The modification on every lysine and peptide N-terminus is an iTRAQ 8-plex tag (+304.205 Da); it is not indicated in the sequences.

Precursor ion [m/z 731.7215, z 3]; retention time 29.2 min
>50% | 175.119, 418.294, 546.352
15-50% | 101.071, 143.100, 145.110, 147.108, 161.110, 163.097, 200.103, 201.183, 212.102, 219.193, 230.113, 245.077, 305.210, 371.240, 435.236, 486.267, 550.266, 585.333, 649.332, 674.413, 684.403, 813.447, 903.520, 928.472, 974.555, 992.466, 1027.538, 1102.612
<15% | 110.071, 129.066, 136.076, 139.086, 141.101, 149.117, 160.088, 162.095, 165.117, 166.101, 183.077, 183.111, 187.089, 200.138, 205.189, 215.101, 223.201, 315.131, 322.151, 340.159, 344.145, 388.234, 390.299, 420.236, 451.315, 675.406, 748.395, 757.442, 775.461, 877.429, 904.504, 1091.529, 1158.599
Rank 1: LQQTQAQVDEVVDIM(ox)R, very high, 99%
Modified residues: oxidation on M15; Calculated monoisotopic mass: 2192.1414 Da; Precursor error: +0.6 ppm; Intensity explained: 58%
Annotated peaks:
| m/z | ion |
|---|---|
| 418.29 | b1 |
| 175.12 | y1 |
| 546.35 | b2 |
| 101.07 | immonium Q |
| 928.47 | y8-CH4SO |
| 674.41 | b3 |
| 371.24 | y3-CH4SO |
| 903.52 | b5 |
| 585.33 | y5-CH4SO |
| 649.33 | y5 |
| 992.47 | y8 |
| 1027.54 | y9-CH4SO |
| 305.21 | intact tag |
| 813.45 | y7-CH4SO |
| 974.56 | b6 |
| 1102.61 | b7 |
| 435.24 | y3 |
| 550.27 | y4 |
| 486.27 | y4-CH4SO |
| 684.40 | y6-CH4SO |
| 775.46 | b4 |
| 344.15 | internal-VDE |
| 390.30 | a1 |
| 757.44 | b4-H2O |
| 748.40 | y6 |
| 877.43 | y7 |
| 322.15 | y2 |
| 1091.53 | y9 |

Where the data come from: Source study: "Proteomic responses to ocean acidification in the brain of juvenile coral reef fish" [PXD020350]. Origin (species): Acanthochromis polyacanthus. Experimental condition: material: whole brain; time: juvenile, 5 weeks old; extract: protein, tryptic peptides, SCX fractionated; mixed channels: control and elevated CO2 (short-term, long-term, inter-generational) for sensitive and tolerant parental phenotypes. Digestion: trypsin. Acquisition instrument: Q Exactive HF.